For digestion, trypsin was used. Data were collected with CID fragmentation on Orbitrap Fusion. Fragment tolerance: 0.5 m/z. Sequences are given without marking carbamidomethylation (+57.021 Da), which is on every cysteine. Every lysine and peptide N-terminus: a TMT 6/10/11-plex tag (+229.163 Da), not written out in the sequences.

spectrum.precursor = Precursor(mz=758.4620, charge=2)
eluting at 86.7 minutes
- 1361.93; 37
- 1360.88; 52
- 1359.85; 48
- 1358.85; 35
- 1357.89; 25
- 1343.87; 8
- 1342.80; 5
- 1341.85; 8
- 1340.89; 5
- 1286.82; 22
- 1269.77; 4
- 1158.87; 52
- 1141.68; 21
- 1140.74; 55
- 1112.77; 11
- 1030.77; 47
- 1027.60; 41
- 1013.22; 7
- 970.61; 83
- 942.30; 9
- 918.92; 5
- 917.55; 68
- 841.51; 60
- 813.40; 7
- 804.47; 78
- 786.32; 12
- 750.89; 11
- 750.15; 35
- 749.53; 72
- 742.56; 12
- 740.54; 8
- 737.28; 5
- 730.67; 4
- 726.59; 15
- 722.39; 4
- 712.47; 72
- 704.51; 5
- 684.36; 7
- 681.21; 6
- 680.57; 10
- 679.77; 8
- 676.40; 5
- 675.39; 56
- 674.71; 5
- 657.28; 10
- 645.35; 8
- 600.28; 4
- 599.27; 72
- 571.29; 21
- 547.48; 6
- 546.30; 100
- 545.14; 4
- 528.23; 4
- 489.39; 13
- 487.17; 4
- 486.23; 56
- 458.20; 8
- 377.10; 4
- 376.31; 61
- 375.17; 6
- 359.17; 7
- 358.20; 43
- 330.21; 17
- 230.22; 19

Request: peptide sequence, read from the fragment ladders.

The precursor at m/z 758.4620 with charge 2+ has a neutral mass of 1514.909 Da.

y series from the C-terminal end, starting value H2O + H+ (19.018):
y1 376.31: +357.29 = K(+229.16)
y2 489.39: +113.08 = L/I
y3 546.30: +56.91 = G
y4 675.39: +129.09 = E
y5 804.47: +129.08 = E
y6 917.55: +113.08 = L/I
y7 1030.77: +113.22 = L/I
y8 1158.87: +128.10 = Q
Last y ion to whole peptide (MH+): 357.05 = Q with the terminal +229.16

b ladder, starting at 1.007 for a proton, read from the N-terminus:
b1 358.20: +357.19 = Q with the terminal +229.16
b2 486.23: +128.03 = Q
b3 599.27: +113.04 = L/I
b4 712.47: +113.20 = L/I
b5 841.51: +129.04 = E
b6 970.61: +129.10 = E
b7 1027.60: +56.99 = G
b8 1140.74: +113.14 = L/I
Step from the final b ion to the whole peptide (MH+ - H2O): 357.17 = K(+229.16)

The peptide in the match is QQLIEEGIK, at 1514.907 Da by calculation. Note that the steps do not separate L from I.

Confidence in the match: 99%
Assignments:
- a1, 330.21
- b1, 358.20
- y1, 376.31
- a2, 458.20
- b2, 486.23
- b2 iso1, 487.17
- y2, 489.39
- y3, 546.30
- y3 iso1, 547.48
- a3, 571.29
- b3, 599.27
- b3 iso1, 600.28
- y4, 675.39
- y4 iso1, 676.40
- b4, 712.47
- precursor-H2O^2+, 749.53
- y5, 804.47
- b5, 841.51
- y6, 917.55
- b6, 970.61
- b7, 1027.60
- y7, 1030.77
- b8, 1140.74
- y8, 1158.87